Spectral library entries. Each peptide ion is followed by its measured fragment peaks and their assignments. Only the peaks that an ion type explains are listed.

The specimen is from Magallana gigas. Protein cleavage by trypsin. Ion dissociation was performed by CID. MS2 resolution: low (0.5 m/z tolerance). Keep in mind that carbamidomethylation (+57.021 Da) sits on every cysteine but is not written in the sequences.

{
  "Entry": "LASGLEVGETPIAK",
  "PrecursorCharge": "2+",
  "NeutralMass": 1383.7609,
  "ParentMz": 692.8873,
  "moz": [414.30,428.33,429.25,442.29,529.29,543.25,553.27,557.28,571.30,591.86,600.88,642.42,652.41,658.40,659.53,670.43,671.45,683.68,715.41,716.42,727.38,814.48,815.47,838.42,856.44,857.44,939.43,940.47,943.49,944.45,957.47,958.49,1056.52,1113.60,1167.68,1200.57,1238.63],
  "int": [5,31,6,11,22,6,8,5,17,9,28,7,20,23,7,46,14,97,100,24,8,50,15,7,13,5,11,5,40,20,22,9,9,10,7,8,7],
  "ion": ["a5","y4","y4 isotope","b5","y5","a6","b6-H2O","y11(2+)","b6","y12-H2O(2+)","y12(2+)","a7","b7-H2O","y6","y6 isotope","b7","b7 isotope","precursor-H2O(2+)","y7","y7 isotope","b8","y8","y8 isotope","b9-H2O","b9","b9 isotope","b10-H2O","b10-H2O isotope","y9","y9 isotope","b10","b10 isotope","y10","y11","b12","y12","b13"]
}
Confidence: high

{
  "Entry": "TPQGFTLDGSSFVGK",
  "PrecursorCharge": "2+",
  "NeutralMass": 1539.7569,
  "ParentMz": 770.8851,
  "moz": [503.34,513.32,531.33,537.35,624.42,632.42,672.06,681.46,682.43,720.65,727.48,728.49,745.47,762.13,796.48,797.49,860.51,861.47,909.51,910.60,1010.56,1011.55,1157.64,1158.60,1214.65,1215.65,1337.68,1338.83,1342.74,1343.71],
  "int": [12,17,16,15,10,11,44,67,19,100,21,11,13,97,64,16,32,13,46,18,88,38,27,14,60,32,18,10,11,9],
  "ion": ["a5","b5-H2O","b5","y5","y6","b6","y13(2+)","y7","y7 isotope","y14(2+)","b7-H2O","b7-H2O isotope","b7","precursor-H2O(2+)","y8","y8 isotope","b8","b8 isotope","y9","y9 isotope","y10","y10 isotope","y11","y11 isotope","y12","y12 isotope","b13","b13 isotope","y13","y13 isotope"]
}
Confidence: high